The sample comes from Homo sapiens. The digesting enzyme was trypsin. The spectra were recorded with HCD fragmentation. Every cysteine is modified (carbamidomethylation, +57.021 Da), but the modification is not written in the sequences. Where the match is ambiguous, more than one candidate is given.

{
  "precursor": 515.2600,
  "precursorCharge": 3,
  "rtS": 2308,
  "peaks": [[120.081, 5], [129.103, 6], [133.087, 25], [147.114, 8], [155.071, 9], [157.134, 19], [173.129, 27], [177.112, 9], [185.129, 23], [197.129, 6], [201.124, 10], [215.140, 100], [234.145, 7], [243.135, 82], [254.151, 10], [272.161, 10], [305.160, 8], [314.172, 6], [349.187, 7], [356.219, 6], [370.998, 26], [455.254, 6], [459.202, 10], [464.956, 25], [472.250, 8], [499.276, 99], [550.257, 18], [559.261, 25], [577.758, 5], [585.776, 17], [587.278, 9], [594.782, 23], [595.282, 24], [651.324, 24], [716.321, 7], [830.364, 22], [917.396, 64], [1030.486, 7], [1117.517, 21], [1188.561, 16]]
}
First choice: LEIASLSNQ[Deamidated]DHTSK
Assignment confidence: 90%
Close rivals: LEIASLSN[Deamidated]QDHTSK (5%)
Chemical formula: C64H106N18O26 | Precursor error: +3.6 ppm | Explained intensity: 73% | Cleavages seen: 11 of 13 | Taxon: Homo sapiens | Neutral mass: 1542.758 Da
Annotated peaks, taking the likeliest candidate: 129.103 = y1-H2O, 147.114 = y1, 157.134 = IA-CO internal, 173.129 = SL-CO internal, 185.129 = IA internal, 201.124 = SL internal, 215.140 = a2, 234.145 = y2, 243.135 = b2, 254.151 = IAS-H2O internal, 272.161 = IAS internal, 314.172 = EIA internal, 356.219 = b3, 459.202 = y8++, 472.250 = y4, 550.257 = y10-H2O++, 559.261 = y10++, 585.776 = y11-H2O++, 587.278 = y5, 594.782 = y11++, 595.282 = y11++ iso1, 651.324 = y12++, 716.321 = y6, 830.364 = y7, 917.396 = y8, 1030.486 = y9, 1117.517 = y10, 1188.561 = y11